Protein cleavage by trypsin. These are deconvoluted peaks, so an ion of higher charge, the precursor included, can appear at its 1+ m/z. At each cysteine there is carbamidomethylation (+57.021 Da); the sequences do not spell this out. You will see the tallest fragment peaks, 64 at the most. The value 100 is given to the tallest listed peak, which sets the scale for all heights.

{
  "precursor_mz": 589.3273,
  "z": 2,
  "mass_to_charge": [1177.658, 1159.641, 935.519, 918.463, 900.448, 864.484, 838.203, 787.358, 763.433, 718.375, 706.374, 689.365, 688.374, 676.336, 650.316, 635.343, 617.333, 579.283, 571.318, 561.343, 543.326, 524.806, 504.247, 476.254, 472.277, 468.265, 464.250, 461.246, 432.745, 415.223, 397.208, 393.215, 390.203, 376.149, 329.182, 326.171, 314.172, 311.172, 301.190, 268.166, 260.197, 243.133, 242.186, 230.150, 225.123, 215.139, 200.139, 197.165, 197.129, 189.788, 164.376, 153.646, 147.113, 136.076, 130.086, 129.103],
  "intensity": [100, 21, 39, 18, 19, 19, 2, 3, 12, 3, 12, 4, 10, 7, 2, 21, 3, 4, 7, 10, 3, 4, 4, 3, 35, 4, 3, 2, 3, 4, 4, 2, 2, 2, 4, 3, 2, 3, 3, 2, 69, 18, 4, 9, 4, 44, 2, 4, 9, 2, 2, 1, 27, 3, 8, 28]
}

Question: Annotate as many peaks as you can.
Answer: 147.11 y1 +K, 260.20 y2 +I, 472.28 y4 +PD, 635.34 y5 +Y, 763.43 y6 +K, 864.48 y7 +T, 432.75 y7++, 935.52 y8 +A, 468.27 y8++, 524.81 y9++ +L, 243.13 b2 +EL, 314.17 b3 +A, 415.22 b4 +T, 706.37 b6 +KY, 918.46 b8 +PD, 129.10 y1-H2O, 130.09 y1-NH3, 242.19 y2-H2O, 617.33 y5-H2O, 225.12 b2-H2O, 397.21 b4-H2O, 688.37 b6-H2O, 393.22 b7-H2O++, 900.45 b8-H2O, 215.14 a2, 230.15 int. TK, 326.17 int. PDI, 376.15 int. YPD, 464.25 int. ATKY, 504.25 int. KYPD, 136.08 immonium Y

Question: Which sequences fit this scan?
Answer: ELATKYPDIK
Certainty: firm, 99%

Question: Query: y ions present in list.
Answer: y1, y2, y4, y5, y6, y7, y8 and y9.

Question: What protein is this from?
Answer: Isocitrate dehydrogenase [NAD] subunit, mitochondrial (LOC113493780, A0A7E5VHB9, Trichoplusia ni), residues 244 to 253.